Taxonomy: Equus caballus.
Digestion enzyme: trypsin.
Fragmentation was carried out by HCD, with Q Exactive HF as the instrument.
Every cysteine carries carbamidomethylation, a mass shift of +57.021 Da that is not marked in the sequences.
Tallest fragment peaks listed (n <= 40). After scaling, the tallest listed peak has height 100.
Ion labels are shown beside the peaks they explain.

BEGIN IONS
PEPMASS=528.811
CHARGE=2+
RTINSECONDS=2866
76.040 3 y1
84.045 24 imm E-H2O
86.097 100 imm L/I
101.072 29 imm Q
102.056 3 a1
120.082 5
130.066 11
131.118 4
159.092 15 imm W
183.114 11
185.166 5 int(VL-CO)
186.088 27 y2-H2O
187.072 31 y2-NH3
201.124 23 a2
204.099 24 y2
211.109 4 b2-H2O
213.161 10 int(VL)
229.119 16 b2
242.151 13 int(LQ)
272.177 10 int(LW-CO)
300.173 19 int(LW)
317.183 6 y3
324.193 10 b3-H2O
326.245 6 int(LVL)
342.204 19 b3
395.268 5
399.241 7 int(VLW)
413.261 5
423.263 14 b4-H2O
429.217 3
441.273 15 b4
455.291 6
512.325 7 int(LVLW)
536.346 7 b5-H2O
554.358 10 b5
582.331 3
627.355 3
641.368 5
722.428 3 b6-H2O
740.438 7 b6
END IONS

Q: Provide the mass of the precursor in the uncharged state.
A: The expression (m/z − 1.00728) × 2 evaluates to 1055.607 Da.

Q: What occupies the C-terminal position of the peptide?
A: Glycine (G).

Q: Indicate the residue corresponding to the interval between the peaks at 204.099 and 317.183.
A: Gap: 113.084 | Match: leucine or isoleucine (L/I) | Residue mass: 113.084

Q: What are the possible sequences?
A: EVLVLWLQG, 0.99